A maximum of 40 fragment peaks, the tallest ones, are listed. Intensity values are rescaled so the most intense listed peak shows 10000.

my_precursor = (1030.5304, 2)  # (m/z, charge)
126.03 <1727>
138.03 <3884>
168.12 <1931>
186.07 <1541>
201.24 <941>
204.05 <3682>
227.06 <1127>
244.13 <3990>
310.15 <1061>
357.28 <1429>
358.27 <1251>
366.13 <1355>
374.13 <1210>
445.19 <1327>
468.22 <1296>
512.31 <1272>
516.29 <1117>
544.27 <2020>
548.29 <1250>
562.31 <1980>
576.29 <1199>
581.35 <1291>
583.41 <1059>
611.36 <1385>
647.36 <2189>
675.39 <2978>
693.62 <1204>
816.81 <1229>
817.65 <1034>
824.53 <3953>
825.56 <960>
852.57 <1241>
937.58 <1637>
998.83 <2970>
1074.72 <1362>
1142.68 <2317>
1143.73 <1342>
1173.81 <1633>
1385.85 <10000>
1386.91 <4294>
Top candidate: MPEM[Oxidation]AVPDVHLPELQLPK - 70%; or M[Oxidation]PEMAVPDVHLPELQLPK - 30%
Positional isomers that this scan does not fully resolve.
Organism: Mus musculus; Measured neutral mass: 2059.046 Da
Peak annotations, assuming the first:
201.24: a2
244.13: y2
357.28: y3
548.29: a5
562.31: b10(2+)
576.29: b5
581.35: y5-17
647.36: a6
675.39: b6
693.62: y12(2+)
824.53: y7
825.56: y7+i
937.58: y8
1074.72: y9
1173.81: y10
1385.85: y12
1386.91: y12+i

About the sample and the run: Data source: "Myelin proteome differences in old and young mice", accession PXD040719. organism=Mus musculus. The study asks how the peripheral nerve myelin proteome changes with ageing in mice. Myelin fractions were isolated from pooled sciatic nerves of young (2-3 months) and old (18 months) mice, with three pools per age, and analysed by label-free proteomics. The sample: strain: C57BL/6J; material: sciatic nerve myelin fraction (pooled nerves); extract: myelin isolated by sucrose gradient ultracentrifugation. Enzyme used for proteolysis: trypsin. The spectra come from Orbitrap Fusion Lumos, and fragmentation was by HCD. Fragment masses are of low resolution, good to about 0.5 m/z.